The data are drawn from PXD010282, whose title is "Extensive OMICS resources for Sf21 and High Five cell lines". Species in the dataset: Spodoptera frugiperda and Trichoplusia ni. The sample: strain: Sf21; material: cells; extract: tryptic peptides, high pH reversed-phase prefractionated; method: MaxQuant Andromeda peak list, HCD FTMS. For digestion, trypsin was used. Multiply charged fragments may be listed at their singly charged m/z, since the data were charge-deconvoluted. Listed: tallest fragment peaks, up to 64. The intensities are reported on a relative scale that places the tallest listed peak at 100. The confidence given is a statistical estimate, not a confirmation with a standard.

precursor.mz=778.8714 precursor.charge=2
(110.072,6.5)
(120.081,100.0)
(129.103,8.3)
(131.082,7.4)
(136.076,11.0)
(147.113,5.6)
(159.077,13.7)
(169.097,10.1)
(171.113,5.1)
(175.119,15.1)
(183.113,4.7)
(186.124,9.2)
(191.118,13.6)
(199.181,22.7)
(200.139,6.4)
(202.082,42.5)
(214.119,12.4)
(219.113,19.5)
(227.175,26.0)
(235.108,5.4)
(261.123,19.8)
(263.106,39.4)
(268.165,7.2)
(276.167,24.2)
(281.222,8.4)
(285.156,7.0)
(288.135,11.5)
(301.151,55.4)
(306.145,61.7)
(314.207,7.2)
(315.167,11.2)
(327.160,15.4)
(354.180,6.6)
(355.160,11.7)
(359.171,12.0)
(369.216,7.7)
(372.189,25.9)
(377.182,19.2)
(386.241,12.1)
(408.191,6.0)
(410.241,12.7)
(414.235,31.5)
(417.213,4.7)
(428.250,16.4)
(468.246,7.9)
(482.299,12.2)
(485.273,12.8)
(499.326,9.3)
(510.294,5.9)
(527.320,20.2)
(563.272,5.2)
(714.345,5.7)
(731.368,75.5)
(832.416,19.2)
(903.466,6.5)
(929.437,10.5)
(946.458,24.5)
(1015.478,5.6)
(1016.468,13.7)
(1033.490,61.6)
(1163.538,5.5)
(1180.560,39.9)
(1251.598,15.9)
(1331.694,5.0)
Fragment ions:
| m/z | ion |
|---|---|
| 120.081 | imm(F) |
| 131.082 | a2 |
| 159.077 | b2 |
| 169.097 | internal PA |
| 175.119 | y1 |
| 191.118 | internal AF-CO |
| 202.082 | internal SN |
| 219.113 | internal AF |
| 235.108 | internal FS |
| 276.167 | y2 |
| 288.135 | b3-H2O |
| 306.145 | b3 |
| 359.171 | b4-H2O |
| 377.182 | b4 |
| 714.345 | y7-NH3 |
| 731.368 | y7 |
| 832.416 | y8 |
| 929.437 | y9-NH3 |
| 946.458 | y9 |
| 1015.478 | y10-H2O |
| 1016.468 | y10-NH3 |
| 1033.490 | y10 |
| 1163.538 | y11-NH3 |
| 1180.560 | y11 |
| 1251.598 | y12 |
Best candidate: SAFAFSNTPASAETR [99%]
PTMs: none
Calculated monoisotopic mass: 1555.7267 Da
Matched intensity: 55%
Backbone bonds with an ion: 9 of 14
Order taken from the database: S1-A2, P9-E13